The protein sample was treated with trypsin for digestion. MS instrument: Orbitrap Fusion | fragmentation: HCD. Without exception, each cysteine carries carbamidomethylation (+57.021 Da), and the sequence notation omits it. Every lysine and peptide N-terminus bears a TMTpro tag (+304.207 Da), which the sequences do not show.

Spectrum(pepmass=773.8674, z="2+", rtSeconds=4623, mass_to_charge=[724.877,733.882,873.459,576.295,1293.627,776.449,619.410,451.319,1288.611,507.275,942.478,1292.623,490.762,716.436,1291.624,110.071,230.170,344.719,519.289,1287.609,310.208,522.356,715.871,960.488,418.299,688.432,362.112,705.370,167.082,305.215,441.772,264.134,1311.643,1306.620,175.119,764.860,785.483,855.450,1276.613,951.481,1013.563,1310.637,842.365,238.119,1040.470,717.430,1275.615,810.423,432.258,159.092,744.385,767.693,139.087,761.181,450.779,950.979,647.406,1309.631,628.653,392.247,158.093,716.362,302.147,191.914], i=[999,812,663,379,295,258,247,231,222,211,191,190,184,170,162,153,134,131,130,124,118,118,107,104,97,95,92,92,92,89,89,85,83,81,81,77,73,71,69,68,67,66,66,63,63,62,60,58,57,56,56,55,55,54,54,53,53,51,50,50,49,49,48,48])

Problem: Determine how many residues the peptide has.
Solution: Residues: 11.

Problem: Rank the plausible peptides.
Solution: SDS(ph)PAWSLSGR
Confidence in the match: 0.99

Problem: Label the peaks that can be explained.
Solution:
mz,ion
158.093,y1-NH3
159.092,immonium W
175.119,y1
302.147,y3-NH3
305.215,tag ion
392.247,b1
432.258,y4
507.275,b2
519.289,y5
576.295,b3-H3PO4
705.370,y6
724.877,p-H3PO4(2+)
744.385,b5-H3PO4
764.860,p-H2O(2+)
842.365,b5
855.450,y8-H2O
873.459,y8
942.478,y9-H3PO4